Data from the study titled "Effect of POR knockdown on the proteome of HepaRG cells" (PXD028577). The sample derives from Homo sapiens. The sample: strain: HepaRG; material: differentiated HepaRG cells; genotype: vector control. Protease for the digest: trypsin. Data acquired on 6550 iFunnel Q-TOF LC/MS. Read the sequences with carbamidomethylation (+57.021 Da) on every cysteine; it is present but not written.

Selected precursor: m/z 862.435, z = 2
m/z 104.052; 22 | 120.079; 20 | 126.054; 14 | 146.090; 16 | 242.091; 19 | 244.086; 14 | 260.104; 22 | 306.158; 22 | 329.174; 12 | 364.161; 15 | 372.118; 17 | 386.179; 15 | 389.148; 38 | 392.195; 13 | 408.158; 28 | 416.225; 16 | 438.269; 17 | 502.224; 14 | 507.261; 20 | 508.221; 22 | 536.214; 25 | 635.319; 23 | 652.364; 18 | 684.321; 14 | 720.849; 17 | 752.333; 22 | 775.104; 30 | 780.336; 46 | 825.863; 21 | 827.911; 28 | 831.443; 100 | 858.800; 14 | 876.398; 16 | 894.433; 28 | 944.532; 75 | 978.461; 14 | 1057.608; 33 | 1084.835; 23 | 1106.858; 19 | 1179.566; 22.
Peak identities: y4 at 507.26, y6 +GA at 635.32, y8 +PV at 831.44, y8++ at 416.23, y9 +L at 944.53, y10 +I at 1057.61, b2 +MQ at 260.10, b3 +E at 389.15, b4 +F at 536.21, b6 +MI at 780.34, b2-H2O at 242.09, b3-NH3 at 372.12, b7-NH3 at 876.40, a4 at 508.22, int FMI at 392.20, int EFM at 408.16, immonium M at 104.05, immonium F at 120.08
Peptide call: MQEFMILPVGAANFR [almost certain, 99%]
Theoretical neutral mass: 1722.8586 Da | Explained intensity: 58% | From protein: Alpha-enolase (ENO1, P06733) | Measured neutral mass: 1722.855 Da | Specificity: one end was not made by the enzyme | Order not fixed by the main ion series: M1-Q2, P8-V9, G10-A11, A12-R15